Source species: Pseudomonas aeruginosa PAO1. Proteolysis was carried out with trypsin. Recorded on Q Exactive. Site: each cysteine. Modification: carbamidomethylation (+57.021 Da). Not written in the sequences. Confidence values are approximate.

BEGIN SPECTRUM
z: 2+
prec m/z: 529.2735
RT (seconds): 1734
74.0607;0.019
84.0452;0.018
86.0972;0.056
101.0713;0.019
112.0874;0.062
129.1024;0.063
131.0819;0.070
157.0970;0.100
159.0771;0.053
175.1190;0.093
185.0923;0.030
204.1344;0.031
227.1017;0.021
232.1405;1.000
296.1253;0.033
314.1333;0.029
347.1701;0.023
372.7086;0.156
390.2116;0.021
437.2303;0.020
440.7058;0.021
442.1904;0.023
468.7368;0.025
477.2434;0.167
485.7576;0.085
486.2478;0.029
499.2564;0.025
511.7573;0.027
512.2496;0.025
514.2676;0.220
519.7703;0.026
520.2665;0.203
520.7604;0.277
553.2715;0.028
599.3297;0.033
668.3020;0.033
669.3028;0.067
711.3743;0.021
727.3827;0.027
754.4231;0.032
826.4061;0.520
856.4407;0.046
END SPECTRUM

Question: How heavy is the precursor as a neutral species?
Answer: Applying (m/z − 1.00728) × 2 yields 1056.532 Da.

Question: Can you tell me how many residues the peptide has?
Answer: 9 amino acid residues.

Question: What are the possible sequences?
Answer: SPEQLRDGR
How sure: high, 99%

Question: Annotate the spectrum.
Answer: E-H2O immonium (84.0452), L/I immonium (86.0972), Q immonium (101.0713), R-NH3 immonium (112.0874), a2 (157.0970), y1 (175.1190), b2 (185.0923), int. PE (227.1017), y2 (232.1405), b3-H2O (296.1253), b3 (314.1333), y3 (347.1701), y6++ (372.7086), y7++ (437.2303), b4 (442.1904), y8-NH3++ (477.2434), y8++ (485.7576), precursor-H2O++ (520.2665), precursor-NH3++ (520.7604), y5-NH3 (599.3297), b6 (711.3743), y6-NH3 (727.3827), b7 (826.4061)

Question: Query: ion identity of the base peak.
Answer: m/z 232.1405 is labelled y2, which refers to the last 2 residues (GR), charge 1+.

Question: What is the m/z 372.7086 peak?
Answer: Peak m/z 372.7086 -> y6++: the last 6 residues (QLRDGR), charge 2+.